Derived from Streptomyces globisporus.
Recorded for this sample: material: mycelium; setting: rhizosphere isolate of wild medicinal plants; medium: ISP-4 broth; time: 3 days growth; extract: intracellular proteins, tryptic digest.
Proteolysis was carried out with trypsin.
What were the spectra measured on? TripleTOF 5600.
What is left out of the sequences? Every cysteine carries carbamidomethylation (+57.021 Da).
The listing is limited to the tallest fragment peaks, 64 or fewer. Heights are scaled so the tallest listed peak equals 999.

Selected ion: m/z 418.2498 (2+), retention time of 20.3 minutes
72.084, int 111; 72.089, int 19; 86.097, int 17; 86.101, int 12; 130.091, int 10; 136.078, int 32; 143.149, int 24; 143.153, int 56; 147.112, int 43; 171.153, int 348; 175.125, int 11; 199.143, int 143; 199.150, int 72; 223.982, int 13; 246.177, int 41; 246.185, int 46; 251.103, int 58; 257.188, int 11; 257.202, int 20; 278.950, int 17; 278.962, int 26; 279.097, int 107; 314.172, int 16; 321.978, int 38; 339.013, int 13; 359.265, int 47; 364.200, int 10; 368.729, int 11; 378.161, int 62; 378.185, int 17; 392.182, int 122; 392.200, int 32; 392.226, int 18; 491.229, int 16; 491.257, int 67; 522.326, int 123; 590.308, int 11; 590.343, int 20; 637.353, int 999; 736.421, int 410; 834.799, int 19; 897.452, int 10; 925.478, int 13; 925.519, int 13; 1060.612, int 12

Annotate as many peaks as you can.
147.112 y1; 359.265 y3; 522.326 y4; 637.353 y5; 736.421 y6; 199.143 b2; 314.172 b3; 251.103 int. DY-CO; 279.097 int. DY; 392.182 int. DYL; 86.097 imm. L/I

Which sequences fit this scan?
1. VVDYLVK (prob. 99%)

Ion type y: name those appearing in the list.
y1, y3, y4, y5 and y6.